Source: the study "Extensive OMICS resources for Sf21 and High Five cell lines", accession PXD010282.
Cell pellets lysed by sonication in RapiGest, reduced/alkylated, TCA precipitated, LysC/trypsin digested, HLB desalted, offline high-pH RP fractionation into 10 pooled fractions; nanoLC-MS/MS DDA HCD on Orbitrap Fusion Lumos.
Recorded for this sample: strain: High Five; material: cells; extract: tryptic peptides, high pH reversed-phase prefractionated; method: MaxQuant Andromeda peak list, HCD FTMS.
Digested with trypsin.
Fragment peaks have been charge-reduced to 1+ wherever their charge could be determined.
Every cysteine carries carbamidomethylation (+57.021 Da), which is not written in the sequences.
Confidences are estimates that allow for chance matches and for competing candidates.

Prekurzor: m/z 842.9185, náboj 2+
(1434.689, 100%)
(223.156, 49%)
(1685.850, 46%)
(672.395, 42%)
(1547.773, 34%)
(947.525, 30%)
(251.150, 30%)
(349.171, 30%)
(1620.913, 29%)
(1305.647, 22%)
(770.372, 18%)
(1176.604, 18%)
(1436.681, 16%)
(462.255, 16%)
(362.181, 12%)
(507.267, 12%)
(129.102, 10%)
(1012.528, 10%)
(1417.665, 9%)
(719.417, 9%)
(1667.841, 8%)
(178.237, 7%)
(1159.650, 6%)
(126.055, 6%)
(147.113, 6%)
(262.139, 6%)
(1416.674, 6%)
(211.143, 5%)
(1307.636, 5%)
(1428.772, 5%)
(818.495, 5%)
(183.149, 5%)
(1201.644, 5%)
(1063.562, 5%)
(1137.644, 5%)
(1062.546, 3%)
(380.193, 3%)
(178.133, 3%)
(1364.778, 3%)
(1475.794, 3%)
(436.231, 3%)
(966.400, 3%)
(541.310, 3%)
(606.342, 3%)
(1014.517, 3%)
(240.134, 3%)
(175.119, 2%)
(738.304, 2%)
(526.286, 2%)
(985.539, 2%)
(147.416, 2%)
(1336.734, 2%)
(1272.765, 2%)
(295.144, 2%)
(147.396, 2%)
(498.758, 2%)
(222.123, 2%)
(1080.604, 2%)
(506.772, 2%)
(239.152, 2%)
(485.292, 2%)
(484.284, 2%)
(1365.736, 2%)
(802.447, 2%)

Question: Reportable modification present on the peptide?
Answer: No.

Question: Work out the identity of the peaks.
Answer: 175.119 y1 | 436.231 y4 | 507.267 y5 | 606.342 y6 | 719.417 y7 | 818.495 y8 | 947.525 y9 | 1062.546 y10 | 1176.604 y11 | 1305.647 y12 | 1434.689 y13 | 1547.773 y14 | 251.150 b2 | 380.193 b3 | 738.304 b6 | 1416.674 y13-H2O | 1417.665 y13-NH3 | 362.181 b3-H2O | 1436.681 b13-NH3 | 223.156 a2

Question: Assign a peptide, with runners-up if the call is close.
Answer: HIEENDEVLVAGFGR, probability 0.99

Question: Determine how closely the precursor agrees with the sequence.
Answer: Calculation gives m/z 842.9181, hence an error of +0.5 ppm.